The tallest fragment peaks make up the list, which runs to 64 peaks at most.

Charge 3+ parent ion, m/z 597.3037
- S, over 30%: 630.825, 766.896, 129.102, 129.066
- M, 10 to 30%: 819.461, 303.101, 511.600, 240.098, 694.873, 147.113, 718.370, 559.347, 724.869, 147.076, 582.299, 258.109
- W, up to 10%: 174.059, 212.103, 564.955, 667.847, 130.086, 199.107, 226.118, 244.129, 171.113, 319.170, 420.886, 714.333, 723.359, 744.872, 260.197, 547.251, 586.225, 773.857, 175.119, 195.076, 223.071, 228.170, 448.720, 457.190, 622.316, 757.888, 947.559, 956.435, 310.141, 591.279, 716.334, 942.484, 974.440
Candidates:
* EQPTEEEKPYPTTLK | high, 90%
PTMs: none | Formula: C79H124N18O29 | Theoretical neutral mass: 1788.8782 Da | Precursor mass error: +6.2 ppm | Cleavages seen: 8 of 14 | From protein: Ryanodine receptor 3 (Ryr3, A2AGL3) | Location: 1942-1956 | Measured neutral mass: 1788.889 Da
Fragment matches: y13^2 (766.896); y1-H2O (129.102); y7 (819.461); y13^3 (511.600); b2-H2O (240.098); y1 (147.113); y12^2 (718.370); y5 (559.347); b2 (258.109); y11^2 (667.847); y1-NH3 (130.086); internal-PTEEEK (714.333); y2 (260.197); internal-PTEE (457.190); y13-H2O^2 (757.888); y8 (947.559)

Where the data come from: Sampled organism(s): Mus musculus. Sample conditions: material: brain. The digesting enzyme was trypsin. Acquired on Q Exactive.